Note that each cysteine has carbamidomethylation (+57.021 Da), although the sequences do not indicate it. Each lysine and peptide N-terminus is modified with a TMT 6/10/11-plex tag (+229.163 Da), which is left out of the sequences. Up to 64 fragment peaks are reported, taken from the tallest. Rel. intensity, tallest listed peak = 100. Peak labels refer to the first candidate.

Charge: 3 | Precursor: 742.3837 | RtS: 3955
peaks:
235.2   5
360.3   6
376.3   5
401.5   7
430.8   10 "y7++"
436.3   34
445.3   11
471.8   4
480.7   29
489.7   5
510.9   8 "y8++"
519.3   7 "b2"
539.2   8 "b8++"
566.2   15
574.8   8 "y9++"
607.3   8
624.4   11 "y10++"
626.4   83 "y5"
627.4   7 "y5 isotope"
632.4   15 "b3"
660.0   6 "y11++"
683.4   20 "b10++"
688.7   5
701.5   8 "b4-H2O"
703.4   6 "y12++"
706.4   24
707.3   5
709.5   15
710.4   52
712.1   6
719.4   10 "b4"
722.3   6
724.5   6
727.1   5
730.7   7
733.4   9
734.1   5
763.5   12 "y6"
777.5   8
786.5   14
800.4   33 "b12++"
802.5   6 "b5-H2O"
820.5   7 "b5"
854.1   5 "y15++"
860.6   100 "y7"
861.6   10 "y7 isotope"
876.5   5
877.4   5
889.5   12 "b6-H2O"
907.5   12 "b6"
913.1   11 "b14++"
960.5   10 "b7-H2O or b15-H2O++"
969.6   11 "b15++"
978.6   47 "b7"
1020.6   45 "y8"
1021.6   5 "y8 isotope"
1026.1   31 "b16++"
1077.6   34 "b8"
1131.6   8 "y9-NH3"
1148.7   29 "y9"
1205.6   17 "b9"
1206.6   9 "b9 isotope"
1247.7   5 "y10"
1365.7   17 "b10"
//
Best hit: CELSTSAVQCPHPQILR (high)
Explained intensity: 69%; Species: Homo sapiens; Observed mass: 2224.129 Da

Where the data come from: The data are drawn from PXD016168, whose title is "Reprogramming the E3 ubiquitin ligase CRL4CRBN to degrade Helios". The sample analysed here came from Homo sapiens. Peptides were produced with trypsin as the protease. Instrument: Orbitrap Fusion Lumos, CID. Fragment m/z values are accurate only to about 0.5.